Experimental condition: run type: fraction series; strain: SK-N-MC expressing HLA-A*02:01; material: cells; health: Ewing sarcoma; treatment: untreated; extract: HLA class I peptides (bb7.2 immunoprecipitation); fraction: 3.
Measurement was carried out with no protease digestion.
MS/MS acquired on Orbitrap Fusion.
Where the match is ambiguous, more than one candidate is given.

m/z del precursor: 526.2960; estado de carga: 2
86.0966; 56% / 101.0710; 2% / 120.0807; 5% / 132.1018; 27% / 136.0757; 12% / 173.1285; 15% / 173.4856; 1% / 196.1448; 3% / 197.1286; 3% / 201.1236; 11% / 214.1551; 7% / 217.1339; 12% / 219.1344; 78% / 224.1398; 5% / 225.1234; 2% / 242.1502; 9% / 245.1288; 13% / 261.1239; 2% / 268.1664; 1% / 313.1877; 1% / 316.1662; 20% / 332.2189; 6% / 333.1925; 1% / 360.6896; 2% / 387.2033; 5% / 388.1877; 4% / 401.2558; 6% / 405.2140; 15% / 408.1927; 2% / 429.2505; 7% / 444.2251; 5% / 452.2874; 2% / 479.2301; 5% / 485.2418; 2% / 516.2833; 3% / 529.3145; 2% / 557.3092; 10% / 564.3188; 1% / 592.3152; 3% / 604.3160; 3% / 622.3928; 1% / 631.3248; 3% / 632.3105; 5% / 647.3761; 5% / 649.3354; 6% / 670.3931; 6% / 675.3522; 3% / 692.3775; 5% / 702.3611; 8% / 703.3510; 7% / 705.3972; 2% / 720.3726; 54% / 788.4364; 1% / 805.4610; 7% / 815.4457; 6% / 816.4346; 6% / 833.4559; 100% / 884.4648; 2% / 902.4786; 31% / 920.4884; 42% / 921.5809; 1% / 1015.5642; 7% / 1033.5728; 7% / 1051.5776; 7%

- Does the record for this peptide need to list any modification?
  No reportable modification.

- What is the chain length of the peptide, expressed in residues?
  It has 9 residues.

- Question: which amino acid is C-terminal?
  Leucine or isoleucine, L/I.

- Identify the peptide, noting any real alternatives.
  1. QLYPFAISL (0.99)

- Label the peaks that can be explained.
  86.0966 -> immonium L/I | 101.0710 -> a1 | 120.0807 -> immonium F | 132.1018 -> y1 | 136.0757 -> immonium Y | 201.1236 -> y2-18 | 214.1551 -> a2 | 217.1339 -> int. PF-28 | 219.1344 -> y2 | 224.1398 -> b2-18 | 225.1234 -> b2-17 | 242.1502 -> b2 | 245.1288 -> int. PF | 261.1239 -> int. YP | 316.1662 -> int. PFA | 332.2189 -> y3 | 387.2033 -> b3-18 | 388.1877 -> b3-17 | 405.2140 -> b3 | 408.1927 -> int. YPF | 429.2505 -> int. PFAI | 479.2301 -> int. YPFA | 485.2418 -> b4-17 | 516.2833 -> int. PFAIS | 631.3248 -> b5-18 | 632.3105 -> b5-17 | 647.3761 -> y6 | 649.3354 -> b5 | 692.3775 -> a6 | 702.3611 -> b6-18 | 703.3510 -> b6-17 | 720.3726 -> b6 | 805.4610 -> a7 | 815.4457 -> b7-18 | 816.4346 -> b7-17 | 833.4559 -> b7 | 902.4786 -> b8-18 | 920.4884 -> b8 | 1051.5776 -> p

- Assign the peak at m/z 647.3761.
  Ion y6 is the peak at m/z 647.3761: the last 6 residues (PFAISL), charge 1+.

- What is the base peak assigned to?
  Peak m/z 833.4559 -> b7: the first 7 residues (QLYPFAI), charge 1+.

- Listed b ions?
  b2, b3, b5, b6, b7 and b8.